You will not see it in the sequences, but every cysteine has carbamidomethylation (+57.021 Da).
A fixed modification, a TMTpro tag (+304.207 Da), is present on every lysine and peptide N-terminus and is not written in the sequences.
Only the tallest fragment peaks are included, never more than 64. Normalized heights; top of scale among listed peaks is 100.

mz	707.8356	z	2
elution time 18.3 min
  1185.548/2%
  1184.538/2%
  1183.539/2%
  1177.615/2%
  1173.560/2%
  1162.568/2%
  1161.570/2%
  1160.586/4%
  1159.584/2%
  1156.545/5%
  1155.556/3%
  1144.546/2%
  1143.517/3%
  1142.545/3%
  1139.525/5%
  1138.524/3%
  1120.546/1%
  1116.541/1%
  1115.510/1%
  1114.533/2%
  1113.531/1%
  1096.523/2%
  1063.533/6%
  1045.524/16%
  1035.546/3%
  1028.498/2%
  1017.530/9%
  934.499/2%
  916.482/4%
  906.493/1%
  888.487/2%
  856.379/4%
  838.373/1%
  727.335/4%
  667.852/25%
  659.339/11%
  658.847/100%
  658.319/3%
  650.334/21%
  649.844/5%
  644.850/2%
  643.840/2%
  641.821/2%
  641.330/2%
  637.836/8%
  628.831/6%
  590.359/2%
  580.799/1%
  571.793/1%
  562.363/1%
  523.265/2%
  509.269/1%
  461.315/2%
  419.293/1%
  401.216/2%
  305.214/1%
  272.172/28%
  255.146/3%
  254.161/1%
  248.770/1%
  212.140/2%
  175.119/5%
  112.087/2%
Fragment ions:
* 175.119 = y1 +R
* 272.172 = y2 +P
* 401.216 = y3 +E
* 658.319 = y5 +QE
* 461.315 = b1 +R
* 590.359 = b2 +E
* 254.161 = y2-H2O
* 255.146 = y2-NH3
* 727.335 = y6-H3PO4
* 856.379 = y7-H3PO4
* 916.482 = b5-H3PO4
* 1045.524 = b6-H3PO4
* 523.265 = b6-H3PO4++
* 571.793 = b7-H3PO4++
* 562.363 = a2
* 658.847 = precursor-H3PO4++
* 112.087 = imm(R-NH3)
* 305.214 = intact tag
Assignment: RES[+79.9663]QEEPR (0.99)
Mods: phosphorylation on S3
Molecular formula: C48[13C]7H93N16[15N]2O23P
Theoretical neutral mass: 1413.6574 Da
Protein: Epidermal growth factor receptor kinase substrate 8-like protein 2 (EPS8L2, Q9H6S3)
Order taken from the database: Q4-E5

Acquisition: Species sampled: Homo sapiens. Recorded for this sample: strain: HEC-50B; material: cells; time: 12 days culture; extract: phosphopeptides (Fe-NTA enrichment); mixed conditions: wild type and MAPK14 knockout, 2D monolayer and 3D spheroid; fraction: 2. Protease for the digest: trypsin. Instrument used: Orbitrap Exploris 480. Fragmentation used: HCD.